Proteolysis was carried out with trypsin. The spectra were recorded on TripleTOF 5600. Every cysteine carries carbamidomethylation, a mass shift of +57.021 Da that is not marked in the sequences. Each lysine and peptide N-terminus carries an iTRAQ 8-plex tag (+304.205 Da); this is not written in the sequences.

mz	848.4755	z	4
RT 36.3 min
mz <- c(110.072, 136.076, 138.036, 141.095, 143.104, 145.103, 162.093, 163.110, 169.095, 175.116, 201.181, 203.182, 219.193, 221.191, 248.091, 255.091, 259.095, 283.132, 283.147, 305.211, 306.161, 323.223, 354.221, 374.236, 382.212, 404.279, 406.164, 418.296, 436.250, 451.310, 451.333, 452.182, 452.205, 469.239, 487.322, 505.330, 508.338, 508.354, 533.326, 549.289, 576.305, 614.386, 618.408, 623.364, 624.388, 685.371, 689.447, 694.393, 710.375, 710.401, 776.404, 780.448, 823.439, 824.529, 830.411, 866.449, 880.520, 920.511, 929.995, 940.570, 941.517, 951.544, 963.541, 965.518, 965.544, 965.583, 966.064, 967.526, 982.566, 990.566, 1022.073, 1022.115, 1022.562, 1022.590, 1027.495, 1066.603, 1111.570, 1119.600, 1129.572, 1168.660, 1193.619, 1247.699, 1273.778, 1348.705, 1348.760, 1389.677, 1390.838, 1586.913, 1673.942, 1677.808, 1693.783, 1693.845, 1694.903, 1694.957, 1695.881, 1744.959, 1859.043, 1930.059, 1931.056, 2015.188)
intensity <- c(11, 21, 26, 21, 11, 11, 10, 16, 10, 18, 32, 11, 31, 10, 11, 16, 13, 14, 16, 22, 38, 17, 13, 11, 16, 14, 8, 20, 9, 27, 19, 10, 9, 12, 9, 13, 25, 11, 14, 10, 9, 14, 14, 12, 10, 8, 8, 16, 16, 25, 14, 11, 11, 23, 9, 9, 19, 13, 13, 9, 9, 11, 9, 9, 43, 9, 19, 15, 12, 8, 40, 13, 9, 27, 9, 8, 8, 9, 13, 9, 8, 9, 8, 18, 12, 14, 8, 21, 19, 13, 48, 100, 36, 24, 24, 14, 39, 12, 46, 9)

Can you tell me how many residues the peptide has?
The peptide has 28 residues.

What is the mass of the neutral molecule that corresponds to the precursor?
3389.873 Da. Working: subtract the proton mass 1.00728 from the m/z, then multiply by 4.

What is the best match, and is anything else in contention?
SLLATAERPFPVSANAIPANVSGLSN[+0.9840]GK, very high

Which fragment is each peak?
[(451.310, "y1"), (508.338, "y2"), (623.364, "y3"), (710.401, "y4"), (880.520, "y6"), (967.526, "y7"), (1066.603, "y8"), (1348.760, "y11"), (505.330, "b2"), (618.408, "b3"), (689.447, "b4"), (990.566, "b7"), (1586.913, "b12"), (1673.942, "b13"), (1744.959, "b14"), (1859.043, "b15"), (1930.059, "b16"), (965.544, "b16^2"), (1022.073, "b17^2"), (487.322, "b2-18"), (1247.699, "b22-17^2"), (469.239, "internal PVSAN"), (305.211, "intact tag")]

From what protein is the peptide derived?
Pre-mRNA-processing factor 19 (Ahy_A02g007247, A0A445EC65), residues 149 to 176 (not unique: other genes encoding it, 1).

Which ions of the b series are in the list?
b2, b3, b4, b7, b12, b13, b14, b15, b16 and b17.

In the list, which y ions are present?
y1, y2, y3, y4, y6, y7, y8 and y11.

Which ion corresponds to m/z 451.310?
The annotation at m/z 451.310 is y1, which stands for the last residue (K), charge 1+.